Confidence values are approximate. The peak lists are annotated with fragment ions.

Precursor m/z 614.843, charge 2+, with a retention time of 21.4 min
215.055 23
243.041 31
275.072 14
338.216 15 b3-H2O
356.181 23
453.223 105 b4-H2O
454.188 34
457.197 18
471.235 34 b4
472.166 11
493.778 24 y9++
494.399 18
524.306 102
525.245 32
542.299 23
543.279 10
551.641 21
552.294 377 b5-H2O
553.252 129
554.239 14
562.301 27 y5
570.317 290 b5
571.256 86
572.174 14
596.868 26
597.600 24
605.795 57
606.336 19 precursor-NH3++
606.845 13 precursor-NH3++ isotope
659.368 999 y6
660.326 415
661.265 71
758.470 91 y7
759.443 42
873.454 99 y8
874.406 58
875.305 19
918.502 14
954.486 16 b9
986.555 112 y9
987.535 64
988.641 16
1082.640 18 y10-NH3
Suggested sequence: EILDVPSTVQK
Assignment confidence: 99%
Modified residues: none; Monoisotopic mass: 1227.6711 Da; Bond coverage: 6 of 10; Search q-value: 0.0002; From protein: Fibronectin (FN1, P02751); Location: 2100-2110; Taxon: Homo sapiens

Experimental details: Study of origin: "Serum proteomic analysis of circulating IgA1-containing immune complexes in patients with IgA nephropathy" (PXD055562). Sample origin: Homo sapiens. Peptides were produced with trypsin as the protease. Data acquired on LTQ Orbitrap Velos.